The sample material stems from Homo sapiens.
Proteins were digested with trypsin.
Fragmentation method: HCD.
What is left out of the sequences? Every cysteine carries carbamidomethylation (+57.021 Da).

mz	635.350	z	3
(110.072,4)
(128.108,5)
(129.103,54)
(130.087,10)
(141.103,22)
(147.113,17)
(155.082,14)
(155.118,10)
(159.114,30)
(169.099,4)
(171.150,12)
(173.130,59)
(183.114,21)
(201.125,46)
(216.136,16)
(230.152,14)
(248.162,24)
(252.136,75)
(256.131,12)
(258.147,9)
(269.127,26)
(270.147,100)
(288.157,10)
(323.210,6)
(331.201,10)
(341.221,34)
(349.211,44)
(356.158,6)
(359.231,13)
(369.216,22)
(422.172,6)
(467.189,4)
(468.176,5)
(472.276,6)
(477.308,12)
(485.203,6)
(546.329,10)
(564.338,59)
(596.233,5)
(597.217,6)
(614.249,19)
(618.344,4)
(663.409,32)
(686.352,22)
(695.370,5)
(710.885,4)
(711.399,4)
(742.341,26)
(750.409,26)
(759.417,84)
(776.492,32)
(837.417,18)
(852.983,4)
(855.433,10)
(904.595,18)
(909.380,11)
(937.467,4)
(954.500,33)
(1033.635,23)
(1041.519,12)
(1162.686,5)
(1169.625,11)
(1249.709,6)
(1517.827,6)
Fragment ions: 129.103 y1-18; 130.087 y1-17; 147.113 y1; 155.082 int. PG; 173.130 a2; 183.114 b2-18; 201.125 b2; 216.136 int. SK; 230.152 y2-18; 248.162 y2; 258.147 int. EK; 269.127 int. PGN; 270.147 b3-18; 288.157 b3; 331.201 y3-18; 349.211 y3; 356.158 int. PGNS; 369.216 b4-18; 477.308 y4; 485.203 int. PGNSE; 546.329 y5-18; 564.338 y5; 614.249 int. PGNSEE; 663.409 y6; 710.885 y13^2; 750.409 y14-18^2; 759.417 y14^2; 776.492 y7; 904.595 y8; 1033.635 y9; 1162.686 y10; 1249.709 y11; 1517.827 y14
Match: ISSVPGNSEEKLVSKTTK (confidence 99%)
Elemental formula: C81H142N22O30 | Explained intensity: 67% | Cleavages seen: 15 of 17 | Taxon: Homo sapiens | Order not fixed by the main ion series: I1-S2, G6-N7